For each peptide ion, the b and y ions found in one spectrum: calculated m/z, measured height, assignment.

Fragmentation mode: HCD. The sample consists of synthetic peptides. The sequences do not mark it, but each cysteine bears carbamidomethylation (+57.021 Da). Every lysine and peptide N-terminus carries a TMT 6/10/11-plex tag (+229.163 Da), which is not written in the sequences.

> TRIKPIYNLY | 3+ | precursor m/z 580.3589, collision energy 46
182.081|66 = y1
244.163|22 = b2(2+)
295.165|15 = y2
331.218|10 = b1
479.334|39 = b4(2+)
487.319|34 = b2
527.860|49 = b5(2+)
584.403|100 = b6(2+)
600.403|51 = b3
665.934|49 = b7(2+)
722.956|51 = b8(2+)
1167.798|5 = b6

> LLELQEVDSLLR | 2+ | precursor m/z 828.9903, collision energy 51
175.119|100 = y1
288.203|10 = y2
343.254|84 = b1
401.287|5 = y3
456.338|46 = b2
488.319|44 = y4
585.381|99 = b3
603.346|3 = y5
698.465|26 = b4
702.414|4 = y6
826.524|17 = b5
831.457|1 = y7
955.566|9 = b6
1072.600|2 = y9
1169.661|1 = b8

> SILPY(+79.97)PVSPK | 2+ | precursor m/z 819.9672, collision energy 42
317.202|94 = b1
376.276|29 = y1
430.286|98 = b2
473.328|100 = y2
543.370|60 = b3
548.786|2 = y7(2+)
560.361|36 = y3
640.423|3 = b4
659.429|3 = y4
756.482|26 = y5
883.453|4 = b5
1096.564|5 = y7

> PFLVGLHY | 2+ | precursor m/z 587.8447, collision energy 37
182.081|1 = y1
319.140|30 = y2
432.224|1 = y3
474.291|19 = b2
489.246|3 = y4
497.308|2 = b7(2+)
587.375|36 = b3
686.444|23 = b4
743.465|100 = b5
856.549|41 = b6

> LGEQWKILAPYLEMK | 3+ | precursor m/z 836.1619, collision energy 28
343.254|6 = b1
376.276|9 = y1
505.283|9 = y6(2+)
507.316|9 = y2
529.318|3 = b3
600.861|12 = b6(2+)
636.359|6 = y3
657.403|21 = b7(2+)
713.945|44 = b8(2+)
749.463|100 = b9(2+)
879.521|3 = b11(2+)
936.063|3 = b12(2+)
1000.585|6 = b13(2+)
1009.559|24 = y6
1080.596|6 = y7
1082.616|3 = y14(2+)
1193.680|3 = y8

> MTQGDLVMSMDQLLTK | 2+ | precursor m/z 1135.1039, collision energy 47
361.211|49 = b1
376.276|26 = y1
462.258|24 = b2
477.323|23 = y2
590.317|13 = b3
590.407|10 = y3
647.338|9 = b4
648.349|2 = y9(2+)
703.492|4 = y4
762.365|100 = b5
875.449|25 = b6
974.518|11 = b7
1105.558|2 = b8

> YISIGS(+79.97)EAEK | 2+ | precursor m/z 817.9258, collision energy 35
376.276|94 = y1
393.234|100 = b1
505.318|34 = y2
506.318|58 = b2
576.355|28 = y3
593.350|55 = b3
705.398|13 = y4
706.434|22 = b4